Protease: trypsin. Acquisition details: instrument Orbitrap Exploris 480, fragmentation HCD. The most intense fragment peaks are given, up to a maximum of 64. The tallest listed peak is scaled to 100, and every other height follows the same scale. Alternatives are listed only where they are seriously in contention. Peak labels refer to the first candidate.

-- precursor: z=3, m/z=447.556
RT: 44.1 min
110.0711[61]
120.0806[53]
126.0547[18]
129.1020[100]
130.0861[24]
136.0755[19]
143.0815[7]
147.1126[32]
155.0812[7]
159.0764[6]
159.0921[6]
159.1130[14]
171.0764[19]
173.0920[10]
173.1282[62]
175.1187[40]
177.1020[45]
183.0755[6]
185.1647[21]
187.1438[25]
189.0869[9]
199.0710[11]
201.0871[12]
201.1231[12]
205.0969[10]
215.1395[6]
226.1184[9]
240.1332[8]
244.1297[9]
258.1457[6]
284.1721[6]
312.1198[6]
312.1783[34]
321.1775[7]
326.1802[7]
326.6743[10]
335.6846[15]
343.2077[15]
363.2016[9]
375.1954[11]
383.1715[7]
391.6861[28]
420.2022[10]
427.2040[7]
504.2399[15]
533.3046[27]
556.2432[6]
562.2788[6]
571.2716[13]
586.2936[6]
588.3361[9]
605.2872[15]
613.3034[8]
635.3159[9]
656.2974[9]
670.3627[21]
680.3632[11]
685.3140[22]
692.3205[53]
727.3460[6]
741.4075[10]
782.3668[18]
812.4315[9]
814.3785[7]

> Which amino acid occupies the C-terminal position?
Arginine, written R.

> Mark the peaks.
y_1 (175.12), y_2 (312.18), y_3 (427.20), y_5 (613.30), y_6 (727.35), y_7 (814.38), y_10-NH3(2+) (556.24), a_2 (185.16), imm H (110.07)

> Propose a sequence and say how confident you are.
- VLQDASNSVDHR (confidence 99%)

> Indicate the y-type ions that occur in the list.
y1, y2, y3, y5, y6 and y7.

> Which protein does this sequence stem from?
G-protein-signaling modulator 2 (Gpsm2, Q8VDU0), residues 464 to 475.